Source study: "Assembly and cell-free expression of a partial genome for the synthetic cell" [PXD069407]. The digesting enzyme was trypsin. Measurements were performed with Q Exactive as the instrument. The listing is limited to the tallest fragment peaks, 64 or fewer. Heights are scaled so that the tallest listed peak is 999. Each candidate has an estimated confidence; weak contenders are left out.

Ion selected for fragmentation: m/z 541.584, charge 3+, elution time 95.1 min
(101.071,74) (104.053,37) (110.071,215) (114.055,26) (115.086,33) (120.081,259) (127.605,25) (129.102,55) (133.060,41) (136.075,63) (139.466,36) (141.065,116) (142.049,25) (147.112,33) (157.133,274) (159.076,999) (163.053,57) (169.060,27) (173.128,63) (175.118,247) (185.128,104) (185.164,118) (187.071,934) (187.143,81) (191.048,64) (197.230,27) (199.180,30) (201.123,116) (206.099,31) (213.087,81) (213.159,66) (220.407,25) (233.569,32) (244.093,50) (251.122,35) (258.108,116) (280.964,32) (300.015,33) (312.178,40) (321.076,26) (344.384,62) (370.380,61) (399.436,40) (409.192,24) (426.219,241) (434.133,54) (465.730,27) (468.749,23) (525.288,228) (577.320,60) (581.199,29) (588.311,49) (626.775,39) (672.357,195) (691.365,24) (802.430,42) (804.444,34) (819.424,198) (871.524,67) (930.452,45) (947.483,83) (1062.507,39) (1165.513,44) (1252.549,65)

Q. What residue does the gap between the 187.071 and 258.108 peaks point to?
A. Observed difference: 71.037. Matching residue: alanine (A). Residue mass: 71.037.

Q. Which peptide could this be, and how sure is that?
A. DAALSCDQFFVNHR - confident

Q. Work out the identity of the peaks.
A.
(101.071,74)[imm. Q] (104.053,37)[n/a] (110.071,215)[imm. H] (114.055,26)[n/a] (115.086,33)[n/a] (120.081,259)[imm. F] (127.605,25)[n/a] (129.102,55)[n/a] (133.060,41)[n/a] (136.075,63)[n/a] (139.466,36)[n/a] (141.065,116)[n/a] (142.049,25)[n/a] (147.112,33)[n/a] (157.133,274)[int. AL-CO] (159.076,999)[a2] (163.053,57)[int. SC-CO] (169.060,27)[b2-H2O] (173.128,63)[int. LS-CO] (175.118,247)[y1] (185.128,104)[int. AL] (185.164,118)[n/a] (187.071,934)[b2] (187.143,81)[n/a] (191.048,64)[int. SC] (197.230,27)[n/a] (199.180,30)[n/a] (201.123,116)[int. LS] (206.099,31)[n/a] (213.087,81)[n/a] (213.159,66)[n/a] (220.407,25)[n/a] (233.569,32)[n/a] (244.093,50)[int. DQ] (251.122,35)[n/a] (258.108,116)[b3] (280.964,32)[n/a] (300.015,33)[n/a] (312.178,40)[y2] (321.076,26)[n/a] (344.384,62)[n/a] (370.380,61)[n/a] (399.436,40)[n/a] (409.192,24)[y3-NH3] (426.219,241)[y3] (434.133,54)[int. SCDQ] (465.730,27)[y7-NH3++] (468.749,23)[n/a] (525.288,228)[y4] (577.320,60)[n/a] (581.199,29)[n/a] (588.311,49)[n/a] (626.775,39)[y10++] (672.357,195)[y5] (691.365,24)[n/a] (802.430,42)[n/a] (804.444,34)[n/a] (819.424,198)[y6] (871.524,67)[n/a] (930.452,45)[y7-NH3] (947.483,83)[y7] (1062.507,39)[y8] (1165.513,44)[y9] (1252.549,65)[y10]

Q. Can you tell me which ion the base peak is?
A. What appears at m/z 159.076 is a2, namely the first 2 residues (DA), charge 1+, minus CO.

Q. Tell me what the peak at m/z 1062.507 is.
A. The peak at m/z 1062.507 is the ion y8, which here means the last 8 residues (DQFFVNHR), charge 1+.